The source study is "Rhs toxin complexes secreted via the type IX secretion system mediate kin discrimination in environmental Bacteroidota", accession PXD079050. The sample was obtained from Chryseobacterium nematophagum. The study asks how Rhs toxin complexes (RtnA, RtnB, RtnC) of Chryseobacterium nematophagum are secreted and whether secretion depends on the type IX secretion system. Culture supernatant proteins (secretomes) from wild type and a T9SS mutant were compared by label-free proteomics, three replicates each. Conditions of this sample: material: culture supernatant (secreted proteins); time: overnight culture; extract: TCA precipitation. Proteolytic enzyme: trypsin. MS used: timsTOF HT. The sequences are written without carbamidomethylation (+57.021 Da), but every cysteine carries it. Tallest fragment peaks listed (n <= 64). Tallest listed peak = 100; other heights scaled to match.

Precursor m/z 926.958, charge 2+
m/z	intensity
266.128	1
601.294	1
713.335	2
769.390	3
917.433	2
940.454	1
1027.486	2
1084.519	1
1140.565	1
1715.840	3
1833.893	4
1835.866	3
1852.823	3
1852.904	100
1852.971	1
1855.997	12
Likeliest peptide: HQGYNILSGNPAYQYK, 90%
Modifications: none | Molecular formula: C84H121N23O25 | Calculated monoisotopic mass: 1851.8904 Da | Bond coverage: 7 of 15 | Observed mass: 1851.901 Da | Stretches of unproven order: G3-I6, G9-N10, P11-A12, Y13-K16
Peak assignments: 266.128 is b2; 601.294 is y4; 713.335 is b6; 769.390 is y6; 940.454 is y8; 1027.486 is y9; 1084.519 is b10; 1140.565 is y10; 1715.840 is y15; 1852.904 is p